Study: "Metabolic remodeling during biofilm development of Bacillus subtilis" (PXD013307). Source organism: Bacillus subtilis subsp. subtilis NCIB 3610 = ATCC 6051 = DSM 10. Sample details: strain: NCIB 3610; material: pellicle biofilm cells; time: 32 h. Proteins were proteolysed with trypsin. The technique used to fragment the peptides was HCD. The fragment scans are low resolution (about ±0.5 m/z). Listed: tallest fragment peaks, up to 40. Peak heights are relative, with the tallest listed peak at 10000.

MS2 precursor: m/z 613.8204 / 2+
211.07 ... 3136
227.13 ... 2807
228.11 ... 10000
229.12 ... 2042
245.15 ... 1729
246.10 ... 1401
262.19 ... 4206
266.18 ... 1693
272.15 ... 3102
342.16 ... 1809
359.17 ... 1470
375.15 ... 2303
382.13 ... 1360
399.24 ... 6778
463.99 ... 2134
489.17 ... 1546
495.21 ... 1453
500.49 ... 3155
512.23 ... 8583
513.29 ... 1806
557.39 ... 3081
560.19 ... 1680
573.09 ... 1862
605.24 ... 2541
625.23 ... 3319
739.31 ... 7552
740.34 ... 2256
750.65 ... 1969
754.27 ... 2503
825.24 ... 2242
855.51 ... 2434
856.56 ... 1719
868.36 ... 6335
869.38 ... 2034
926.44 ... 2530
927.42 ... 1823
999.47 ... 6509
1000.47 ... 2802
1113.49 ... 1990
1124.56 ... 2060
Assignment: LNMENILHSR
Probability: 99%
Mods: none
Mass error: +2.0 ppm
Explained intensity: 67%
Bond coverage: 8 of 9
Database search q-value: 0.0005
From protein: Negative regulator of genetic competence ClpC/MecB (clpC, P37571)
Protein positions: 500-509
Peptide ends: one end was not made by the enzyme
Order taken from the database: S9-R10
Identified fragments: b2 (228.11), y4 (512.23), y6 (739.31), y3 (399.24), y8 (999.47), y7 (868.36), y2 (262.19), y5 (625.23), y8 2+ (500.49), b2-NH3 (211.07), y9 2+ (557.39), y8 iso1 (1000.47), y6 iso1 (740.34), y7 iso1 (869.38), y9 (1113.49), b3-NH3 (342.16), y4 iso1 (513.29), y2-NH3 (245.15), b3 (359.17), y4-NH3 (495.21), y3-NH3 (382.13)